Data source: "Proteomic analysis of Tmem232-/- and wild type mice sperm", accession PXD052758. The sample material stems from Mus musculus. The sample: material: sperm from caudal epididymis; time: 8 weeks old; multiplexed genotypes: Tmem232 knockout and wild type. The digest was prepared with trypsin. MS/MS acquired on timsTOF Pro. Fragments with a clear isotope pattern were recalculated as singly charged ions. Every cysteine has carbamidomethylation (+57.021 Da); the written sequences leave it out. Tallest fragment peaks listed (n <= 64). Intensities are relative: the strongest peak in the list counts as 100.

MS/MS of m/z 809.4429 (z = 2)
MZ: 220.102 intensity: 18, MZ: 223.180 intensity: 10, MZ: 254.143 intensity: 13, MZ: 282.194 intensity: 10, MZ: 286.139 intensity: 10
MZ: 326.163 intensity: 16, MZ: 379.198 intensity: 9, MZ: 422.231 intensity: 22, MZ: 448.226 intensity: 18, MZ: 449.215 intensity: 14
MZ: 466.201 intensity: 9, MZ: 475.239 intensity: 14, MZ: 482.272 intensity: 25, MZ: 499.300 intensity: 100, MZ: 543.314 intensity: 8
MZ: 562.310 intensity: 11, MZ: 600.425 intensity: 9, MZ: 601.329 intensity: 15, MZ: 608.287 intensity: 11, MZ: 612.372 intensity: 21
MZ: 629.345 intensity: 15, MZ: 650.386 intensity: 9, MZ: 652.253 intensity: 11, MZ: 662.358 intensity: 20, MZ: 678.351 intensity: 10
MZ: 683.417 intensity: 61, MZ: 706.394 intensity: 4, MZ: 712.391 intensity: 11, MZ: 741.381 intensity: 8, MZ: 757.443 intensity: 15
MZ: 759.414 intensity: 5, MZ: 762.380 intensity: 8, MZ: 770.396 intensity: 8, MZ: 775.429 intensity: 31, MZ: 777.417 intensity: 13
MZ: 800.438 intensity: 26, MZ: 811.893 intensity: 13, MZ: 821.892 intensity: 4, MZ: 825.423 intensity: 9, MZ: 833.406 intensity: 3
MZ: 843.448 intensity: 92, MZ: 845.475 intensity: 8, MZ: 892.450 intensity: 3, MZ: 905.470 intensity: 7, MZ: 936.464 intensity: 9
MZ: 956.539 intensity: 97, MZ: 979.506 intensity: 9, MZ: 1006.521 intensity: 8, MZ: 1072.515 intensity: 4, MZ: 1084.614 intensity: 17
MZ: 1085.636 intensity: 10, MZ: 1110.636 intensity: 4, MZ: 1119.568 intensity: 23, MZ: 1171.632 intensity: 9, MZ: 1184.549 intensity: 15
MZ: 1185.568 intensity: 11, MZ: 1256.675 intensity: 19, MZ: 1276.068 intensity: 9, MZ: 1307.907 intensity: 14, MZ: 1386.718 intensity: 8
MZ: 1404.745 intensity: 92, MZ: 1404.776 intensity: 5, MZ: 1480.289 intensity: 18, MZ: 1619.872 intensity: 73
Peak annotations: 422.231 y7(2+); 482.272 y4-NH3; 499.300 y4; 612.372 y5; 662.358 b6; 683.417 y6; 775.429 b7; 800.438 parent-H2O(2+); 843.448 y7; 956.539 y8; 1006.521 b9; 1084.614 y9; 1119.568 b10; 1256.675 y11; 1386.718 y12-NH3
Proposed sequence: TLFGDKLCAIPNLR [confident, 99%]
Chemical formula: C72H120N20O20S; Monoisotopic mass: 1616.8708 Da; Matched intensity: 47%; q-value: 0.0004; Protein: Albumin (Alb, P07724); Species: Mus musculus; Observed mass: 1616.871 Da; Residues the ladder does not order: T1-F3, G4-D5, P11-R14